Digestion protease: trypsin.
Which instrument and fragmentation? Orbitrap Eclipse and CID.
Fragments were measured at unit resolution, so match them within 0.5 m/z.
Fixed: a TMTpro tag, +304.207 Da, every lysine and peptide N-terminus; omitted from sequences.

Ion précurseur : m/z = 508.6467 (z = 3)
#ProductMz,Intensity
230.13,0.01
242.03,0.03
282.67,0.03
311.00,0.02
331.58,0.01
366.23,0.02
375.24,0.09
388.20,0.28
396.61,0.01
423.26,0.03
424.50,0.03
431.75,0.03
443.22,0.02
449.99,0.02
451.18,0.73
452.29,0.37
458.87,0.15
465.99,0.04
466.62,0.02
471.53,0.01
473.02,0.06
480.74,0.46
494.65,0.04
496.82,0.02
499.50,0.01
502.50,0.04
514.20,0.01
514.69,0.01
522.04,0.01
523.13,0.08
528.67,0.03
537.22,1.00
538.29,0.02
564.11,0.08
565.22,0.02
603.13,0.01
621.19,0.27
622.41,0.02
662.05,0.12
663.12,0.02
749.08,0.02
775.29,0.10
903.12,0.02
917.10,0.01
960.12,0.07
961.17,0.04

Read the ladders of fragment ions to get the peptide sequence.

The 3+ precursor ion, m/z 508.6467, has neutral mass 1522.918 Da.

y series from the C-terminal end, starting value H2O + H+ (19.018):
y1 451.18: +432.16 = K(+304.21)
y2 564.11: +112.93 = L/I
y3 621.19: +57.08 = G
End of the y ladder to MH+: 902.74 = an unread stretch

b ladder as read from the N-terminus, with a proton (1.007) as the base:
b? 662.05: +661.04 = an unread stretch
b? 775.29: +113.24 = L/I
b? 903.12: +127.83 = Q
b? 960.12: +57.00 = G
The whole peptide (MH+ - H2O) lies 545.79 above the last b ion, matching a gap that fits K(+304.21) + L/I (order open)

Sequence with mass gaps: (661.04 Da)LQGLK. L is written for L/I.

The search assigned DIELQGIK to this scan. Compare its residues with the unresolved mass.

[+304.2071]-DIE accounts for the 661.04 gap (calc. 661.361).
Its calculated mass is 1522.922 Da, and the precursor gives 1522.918.

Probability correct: 99%
Peak assignments: 451.18 y1, 564.11 y2, 282.67 y2++, 621.19 y3, 375.24 y4++, 431.75 y5++, 662.05 b3, 775.29 b4, 388.20 b4++, 903.12 b5, 960.12 b6, 480.74 b6++, 537.22 b7++, 502.50 precursor-H2O+++, 565.22 y2 iso1, 663.12 b3 iso1, 961.17 b6 iso1